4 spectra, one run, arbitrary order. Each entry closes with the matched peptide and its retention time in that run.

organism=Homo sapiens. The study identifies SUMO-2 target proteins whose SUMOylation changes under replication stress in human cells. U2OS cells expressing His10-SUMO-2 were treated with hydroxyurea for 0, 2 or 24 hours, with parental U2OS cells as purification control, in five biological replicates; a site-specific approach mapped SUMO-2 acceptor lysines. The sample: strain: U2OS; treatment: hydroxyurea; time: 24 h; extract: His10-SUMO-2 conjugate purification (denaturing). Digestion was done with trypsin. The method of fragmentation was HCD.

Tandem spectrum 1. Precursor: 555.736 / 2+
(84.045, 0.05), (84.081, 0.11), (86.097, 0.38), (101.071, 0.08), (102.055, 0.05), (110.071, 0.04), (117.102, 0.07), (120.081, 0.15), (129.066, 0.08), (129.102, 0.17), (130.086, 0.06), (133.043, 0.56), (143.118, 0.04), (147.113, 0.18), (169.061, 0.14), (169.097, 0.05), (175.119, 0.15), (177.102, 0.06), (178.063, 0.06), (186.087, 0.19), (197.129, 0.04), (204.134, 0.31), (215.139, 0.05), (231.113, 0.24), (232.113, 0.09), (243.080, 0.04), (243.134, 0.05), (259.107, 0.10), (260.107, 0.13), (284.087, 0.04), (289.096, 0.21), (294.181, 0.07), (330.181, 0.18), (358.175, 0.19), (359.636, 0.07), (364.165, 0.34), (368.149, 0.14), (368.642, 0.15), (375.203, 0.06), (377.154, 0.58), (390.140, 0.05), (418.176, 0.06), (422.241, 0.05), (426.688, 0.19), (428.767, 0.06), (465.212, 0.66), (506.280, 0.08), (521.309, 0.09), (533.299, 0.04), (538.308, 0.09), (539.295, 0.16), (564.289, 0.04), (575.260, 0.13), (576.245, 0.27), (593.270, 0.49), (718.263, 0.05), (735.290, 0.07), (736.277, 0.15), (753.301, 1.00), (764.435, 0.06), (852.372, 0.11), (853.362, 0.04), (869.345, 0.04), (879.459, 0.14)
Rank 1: (pyro)-QFVC(cam)QTC(cam)GK
Confidence in the match: probable, 90%
Peak assignments:
(84.045, 0.05) = a1, (84.081, 0.11) = K-17 immonium, (86.097, 0.38) = ?, (101.071, 0.08) = Q immonium, (102.055, 0.05) = ?, (110.071, 0.04) = ?, (117.102, 0.07) = ?, (120.081, 0.15) = F immonium, (129.066, 0.08) = ?, (129.102, 0.17) = y1-18, (130.086, 0.06) = y1-17, (133.043, 0.56) = C(cam) immonium, (143.118, 0.04) = ?, (147.113, 0.18) = y1, (169.061, 0.14) = ?, (169.097, 0.05) = ?, (175.119, 0.15) = ?, (177.102, 0.06) = ?, (178.063, 0.06) = ?, (186.087, 0.19) = ?, (197.129, 0.04) = ?, (204.134, 0.31) = y2, (215.139, 0.05) = ?, (231.113, 0.24) = a2, (232.113, 0.09) = internal VC(cam)-28, (243.080, 0.04) = ?, (243.134, 0.05) = ?, (259.107, 0.10) = b2, (260.107, 0.13) = internal VC(cam), (284.087, 0.04) = ?, (289.096, 0.21) = internal C(cam)Q, (294.181, 0.07) = ?, (330.181, 0.18) = a3, (358.175, 0.19) = b3, (359.636, 0.07) = ?, (364.165, 0.34) = y3, (368.149, 0.14) = y6-18(2+), (368.642, 0.15) = y6-17(2+), (375.203, 0.06) = ?, (377.154, 0.58) = y6(2+), (390.140, 0.05) = ?, (418.176, 0.06) = y7-17(2+), (422.241, 0.05) = ?, (426.688, 0.19) = y7(2+), (428.767, 0.06) = ?, (465.212, 0.66) = y4, (506.280, 0.08) = ?, (521.309, 0.09) = ?, (533.299, 0.04) = ?, (538.308, 0.09) = ?, (539.295, 0.16) = ?, (564.289, 0.04) = ?, (575.260, 0.13) = y5-18, (576.245, 0.27) = y5-17, (593.270, 0.49) = y5, (718.263, 0.05) = ?, (735.290, 0.07) = y6-18, (736.277, 0.15) = y6-17, (753.301, 1.00) = y6, (764.435, 0.06) = ?, (852.372, 0.11) = y7, (853.362, 0.04) = ?, (869.345, 0.04) = ?, (879.459, 0.14) = ?
Eluted at 40.0 min

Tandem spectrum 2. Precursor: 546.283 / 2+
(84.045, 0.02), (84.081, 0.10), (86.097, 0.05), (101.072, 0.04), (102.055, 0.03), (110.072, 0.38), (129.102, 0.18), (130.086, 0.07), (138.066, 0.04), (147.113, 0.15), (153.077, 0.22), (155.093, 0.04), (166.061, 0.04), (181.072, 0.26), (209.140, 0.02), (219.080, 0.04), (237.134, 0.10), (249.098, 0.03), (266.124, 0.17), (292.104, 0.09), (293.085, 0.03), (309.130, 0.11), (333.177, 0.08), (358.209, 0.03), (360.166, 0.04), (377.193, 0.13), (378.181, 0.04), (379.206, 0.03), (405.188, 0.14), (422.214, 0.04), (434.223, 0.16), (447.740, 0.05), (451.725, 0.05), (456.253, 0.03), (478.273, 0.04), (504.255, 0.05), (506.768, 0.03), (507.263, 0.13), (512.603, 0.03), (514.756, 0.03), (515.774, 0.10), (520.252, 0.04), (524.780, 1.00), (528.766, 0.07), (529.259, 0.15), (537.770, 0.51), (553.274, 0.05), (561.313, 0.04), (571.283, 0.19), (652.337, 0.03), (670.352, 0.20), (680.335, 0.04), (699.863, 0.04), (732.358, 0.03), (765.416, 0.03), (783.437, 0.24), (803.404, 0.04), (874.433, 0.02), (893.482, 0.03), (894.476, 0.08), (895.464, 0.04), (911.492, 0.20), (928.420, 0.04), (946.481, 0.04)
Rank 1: (carb)-HQLVHTGEK
Confidence in the match: confident, 98%
Peak assignments:
(84.045, 0.02) = E-18 immonium, (84.081, 0.10) = K-17 immonium, (86.097, 0.05) = L/I immonium, (101.072, 0.04) = Q immonium, (102.055, 0.03) = E immonium, (110.072, 0.38) = H immonium, (129.102, 0.18) = y1-18, (130.086, 0.07) = y1-17, (138.066, 0.04) = ?, (147.113, 0.15) = y1, (153.077, 0.22) = a1, (155.093, 0.04) = ?, (166.061, 0.04) = ?, (181.072, 0.26) = b1, (209.140, 0.02) = internal VH-28, (219.080, 0.04) = ?, (237.134, 0.10) = internal VH, (249.098, 0.03) = ?, (266.124, 0.17) = ?, (292.104, 0.09) = b2-17, (293.085, 0.03) = ?, (309.130, 0.11) = b2, (333.177, 0.08) = y3, (358.209, 0.03) = ?, (360.166, 0.04) = ?, (377.193, 0.13) = ?, (378.181, 0.04) = ?, (379.206, 0.03) = ?, (405.188, 0.14) = b3-17, (422.214, 0.04) = b3, (434.223, 0.16) = y4, (447.740, 0.05) = y8-17(2+), (451.725, 0.05) = ?, (456.253, 0.03) = y8(2+), (478.273, 0.04) = internal QLVH, (504.255, 0.05) = b4-17, (506.768, 0.03) = ?, (507.263, 0.13) = ?, (512.603, 0.03) = ?, (514.756, 0.03) = ?, (515.774, 0.10) = ?, (520.252, 0.04) = ?, (524.780, 1.00) = ?, (528.766, 0.07) = ?, (529.259, 0.15) = ?, (537.770, 0.51) = p-17(2+), (553.274, 0.05) = y5-18, (561.313, 0.04) = ?, (571.283, 0.19) = y5, (652.337, 0.03) = y6-18, (670.352, 0.20) = y6, (680.335, 0.04) = ?, (699.863, 0.04) = ?, (732.358, 0.03) = ?, (765.416, 0.03) = ?, (783.437, 0.24) = y7, (803.404, 0.04) = ?, (874.433, 0.02) = ?, (893.482, 0.03) = y8-18, (894.476, 0.08) = y8-17, (895.464, 0.04) = ?, (911.492, 0.20) = y8, (928.420, 0.04) = b8-17, (946.481, 0.04) = ?
Eluted at 10.3 min

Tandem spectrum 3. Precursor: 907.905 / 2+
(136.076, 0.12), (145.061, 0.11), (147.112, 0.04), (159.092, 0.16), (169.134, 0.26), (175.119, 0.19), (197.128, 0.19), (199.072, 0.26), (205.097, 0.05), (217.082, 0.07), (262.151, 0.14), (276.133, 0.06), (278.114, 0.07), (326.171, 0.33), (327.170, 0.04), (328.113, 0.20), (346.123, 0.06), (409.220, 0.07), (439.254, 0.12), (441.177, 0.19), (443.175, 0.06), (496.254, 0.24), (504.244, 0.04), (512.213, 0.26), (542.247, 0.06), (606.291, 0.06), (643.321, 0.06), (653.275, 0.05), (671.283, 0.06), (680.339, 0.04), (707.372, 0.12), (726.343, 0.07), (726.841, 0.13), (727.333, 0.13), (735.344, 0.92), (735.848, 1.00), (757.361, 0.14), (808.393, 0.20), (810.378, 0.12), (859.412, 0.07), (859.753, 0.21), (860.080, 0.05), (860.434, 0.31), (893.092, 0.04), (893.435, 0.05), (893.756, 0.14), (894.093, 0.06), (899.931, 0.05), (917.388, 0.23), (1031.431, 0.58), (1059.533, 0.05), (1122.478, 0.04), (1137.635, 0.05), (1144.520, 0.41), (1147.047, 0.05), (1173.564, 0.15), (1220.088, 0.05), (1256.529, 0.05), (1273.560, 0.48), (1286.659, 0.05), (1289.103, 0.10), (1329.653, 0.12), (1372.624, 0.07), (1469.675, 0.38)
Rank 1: DTEPVELNC(cam)NFSFSR
Confidence in the match: confident, 99%
Peak assignments:
(136.076, 0.12) = ?, (145.061, 0.11) = ?, (147.112, 0.04) = ?, (159.092, 0.16) = ?, (169.134, 0.26) = internal PV-28, (175.119, 0.19) = y1, (197.128, 0.19) = internal PV, (199.072, 0.26) = b2-18, (205.097, 0.05) = ?, (217.082, 0.07) = b2, (262.151, 0.14) = y2, (276.133, 0.06) = ?, (278.114, 0.07) = ?, (326.171, 0.33) = internal EPV, (327.170, 0.04) = ?, (328.113, 0.20) = b3-18, (346.123, 0.06) = b3, (409.220, 0.07) = y3, (439.254, 0.12) = internal PVEL, (441.177, 0.19) = ?, (443.175, 0.06) = b4, (496.254, 0.24) = y4, (504.244, 0.04) = ?, (512.213, 0.26) = ?, (542.247, 0.06) = b5, (606.291, 0.06) = ?, (643.321, 0.06) = y5, (653.275, 0.05) = b6-18, (671.283, 0.06) = b6, (680.339, 0.04) = ?, (707.372, 0.12) = ?, (726.343, 0.07) = y12-18(2+), (726.841, 0.13) = y12-17(2+), (727.333, 0.13) = ?, (735.344, 0.92) = y12(2+), (735.848, 1.00) = y12(2+) iso1, (757.361, 0.14) = y6, (808.393, 0.20) = ?, (810.378, 0.12) = ?, (859.412, 0.07) = ?, (859.753, 0.21) = ?, (860.080, 0.05) = ?, (860.434, 0.31) = ?, (893.092, 0.04) = ?, (893.435, 0.05) = ?, (893.756, 0.14) = ?, (894.093, 0.06) = ?, (899.931, 0.05) = ?, (917.388, 0.23) = y7, (1031.431, 0.58) = y8, (1059.533, 0.05) = ?, (1122.478, 0.04) = ?, (1137.635, 0.05) = ?, (1144.520, 0.41) = y9, (1147.047, 0.05) = ?, (1173.564, 0.15) = ?, (1220.088, 0.05) = ?, (1256.529, 0.05) = y10-17, (1273.560, 0.48) = y10, (1286.659, 0.05) = ?, (1289.103, 0.10) = ?, (1329.653, 0.12) = ?, (1372.624, 0.07) = y11, (1469.675, 0.38) = y12
Eluted at 79.7 min

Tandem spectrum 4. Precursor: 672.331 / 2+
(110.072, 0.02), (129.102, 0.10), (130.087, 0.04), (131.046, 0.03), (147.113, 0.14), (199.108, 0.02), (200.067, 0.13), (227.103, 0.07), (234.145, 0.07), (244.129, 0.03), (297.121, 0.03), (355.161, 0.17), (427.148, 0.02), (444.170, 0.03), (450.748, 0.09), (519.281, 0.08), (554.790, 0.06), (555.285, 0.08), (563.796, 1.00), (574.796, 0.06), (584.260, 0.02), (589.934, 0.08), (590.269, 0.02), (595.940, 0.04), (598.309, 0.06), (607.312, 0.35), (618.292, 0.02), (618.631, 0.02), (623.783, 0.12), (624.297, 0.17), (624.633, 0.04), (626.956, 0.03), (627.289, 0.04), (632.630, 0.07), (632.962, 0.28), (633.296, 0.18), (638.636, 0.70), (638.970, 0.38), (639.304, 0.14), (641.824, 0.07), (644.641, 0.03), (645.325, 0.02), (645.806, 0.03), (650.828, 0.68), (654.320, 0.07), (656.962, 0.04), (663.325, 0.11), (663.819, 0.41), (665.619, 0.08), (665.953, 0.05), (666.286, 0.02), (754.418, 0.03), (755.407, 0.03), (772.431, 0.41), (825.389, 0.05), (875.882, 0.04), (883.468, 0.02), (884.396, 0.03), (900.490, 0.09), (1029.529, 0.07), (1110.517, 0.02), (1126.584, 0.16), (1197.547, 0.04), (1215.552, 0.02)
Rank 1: (carb)-SSPEQPRPSTSK
Confidence in the match: confident, 99%
Peak assignments:
(110.072, 0.02) = ?, (129.102, 0.10) = y1-18, (130.087, 0.04) = y1-17, (131.046, 0.03) = b1, (147.113, 0.14) = y1, (199.108, 0.02) = internal PE-28, (200.067, 0.13) = b2-18, (227.103, 0.07) = internal PE, (234.145, 0.07) = y2, (244.129, 0.03) = ?, (297.121, 0.03) = b3-18, (355.161, 0.17) = internal PEQ, (427.148, 0.02) = ?, (444.170, 0.03) = b4, (450.748, 0.09) = y8(2+), (519.281, 0.08) = y5, (554.790, 0.06) = y10-18(2+), (555.285, 0.08) = y10-17(2+), (563.796, 1.00) = y10(2+), (574.796, 0.06) = ?, (584.260, 0.02) = ?, (589.934, 0.08) = ?, (590.269, 0.02) = b11-18(2+), (595.940, 0.04) = ?, (598.309, 0.06) = y11-18(2+), (607.312, 0.35) = y11(2+), (618.292, 0.02) = ?, (618.631, 0.02) = ?, (623.783, 0.12) = ?, (624.297, 0.17) = ?, (624.633, 0.04) = ?, (626.956, 0.03) = ?, (627.289, 0.04) = ?, (632.630, 0.07) = ?, (632.962, 0.28) = ?, (633.296, 0.18) = ?, (638.636, 0.70) = ?, (638.970, 0.38) = ?, (639.304, 0.14) = ?, (641.824, 0.07) = ?, (644.641, 0.03) = ?, (645.325, 0.02) = ?, (645.806, 0.03) = ?, (650.828, 0.68) = ?, (654.320, 0.07) = ?, (656.962, 0.04) = ?, (663.325, 0.11) = p-18(2+), (663.819, 0.41) = p-17(2+), (665.619, 0.08) = ?, (665.953, 0.05) = ?, (666.286, 0.02) = ?, (754.418, 0.03) = y7-18, (755.407, 0.03) = y7-17, (772.431, 0.41) = y7, (825.389, 0.05) = b7, (875.882, 0.04) = ?, (883.468, 0.02) = y8-17, (884.396, 0.03) = ?, (900.490, 0.09) = y8, (1029.529, 0.07) = y9, (1110.517, 0.02) = b10, (1126.584, 0.16) = y10, (1197.547, 0.04) = b11, (1215.552, 0.02) = ?
Eluted at 11.2 min